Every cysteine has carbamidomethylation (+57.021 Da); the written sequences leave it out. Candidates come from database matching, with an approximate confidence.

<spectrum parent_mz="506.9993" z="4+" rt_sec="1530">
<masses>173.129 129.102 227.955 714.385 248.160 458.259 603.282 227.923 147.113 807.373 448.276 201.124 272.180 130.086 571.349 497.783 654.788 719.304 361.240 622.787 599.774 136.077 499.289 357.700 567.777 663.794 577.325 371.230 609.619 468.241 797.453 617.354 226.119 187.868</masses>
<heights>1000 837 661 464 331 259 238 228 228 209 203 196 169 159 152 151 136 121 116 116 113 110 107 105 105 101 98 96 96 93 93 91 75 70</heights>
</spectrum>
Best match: SLKELQEM[Oxidation]DKDDESLTK, probability 0.99
Formula: C83H141N21O35S; Calculated monoisotopic mass: 2023.9620 Da; Share of listed intensity explained: 61%; Bond coverage: 11 of 16; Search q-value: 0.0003; Precursor neutral mass: 2023.968 Da
Ion assignments: y1-H2O = 129.102; y1-NH3 = 130.086; y1 = 147.113; a2 = 173.129; b2 = 201.124; y2 = 248.160; y3 = 361.240; int(LKE) = 371.230; y4 = 448.276; b4 = 458.259; y8++ = 468.241; int(KELQ) = 499.289; b5 = 571.349; y5 = 577.325; y11-H2O++ = 654.788; y11++ = 663.794; y12-NH3++ = 719.304; y7 = 807.373

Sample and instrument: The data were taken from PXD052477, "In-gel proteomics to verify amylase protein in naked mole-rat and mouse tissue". Species in the dataset: Mus musculus and Heterocephalus glaber. The sample: extract: in-gel tryptic digest. The protease here was trypsin. Note that the data were acquired on Orbitrap Exploris 480 with HCD fragmentation.